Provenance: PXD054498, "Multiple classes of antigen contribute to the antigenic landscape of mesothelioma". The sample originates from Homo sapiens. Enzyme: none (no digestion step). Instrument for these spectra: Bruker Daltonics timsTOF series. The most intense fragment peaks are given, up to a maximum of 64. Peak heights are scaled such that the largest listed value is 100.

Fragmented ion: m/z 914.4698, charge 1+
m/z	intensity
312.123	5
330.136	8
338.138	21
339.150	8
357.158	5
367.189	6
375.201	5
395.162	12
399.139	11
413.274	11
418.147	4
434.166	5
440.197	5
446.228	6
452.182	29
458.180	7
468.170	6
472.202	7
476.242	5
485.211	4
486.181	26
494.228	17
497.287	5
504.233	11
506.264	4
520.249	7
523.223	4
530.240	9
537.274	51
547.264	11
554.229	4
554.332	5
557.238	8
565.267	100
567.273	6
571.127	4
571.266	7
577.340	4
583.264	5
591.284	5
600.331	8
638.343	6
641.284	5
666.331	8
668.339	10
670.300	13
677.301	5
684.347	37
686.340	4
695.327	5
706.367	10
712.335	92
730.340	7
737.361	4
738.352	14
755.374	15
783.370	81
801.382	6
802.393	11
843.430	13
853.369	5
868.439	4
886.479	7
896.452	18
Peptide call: AHEGGIFAL
Confidence: 99%
Calculated mass: 913.4658 Da
Mass error: -3.5 ppm
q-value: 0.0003
Taxon: Homo sapiens
Assigned peaks: b(6) at 565.267, b(7) at 712.335, b(8) at 783.370, a(6) at 537.274, a(7) at 684.347, b(5) at 452.182, b(3) at 338.138, prec-H2O at 896.452, a(8) at 755.374, y(8) at 843.430, b(4) at 395.162, b(6)-H2O at 547.264, y(7) at 706.367, internal GGIF at 375.201, b(5)-H2O at 434.166, y(6) at 577.340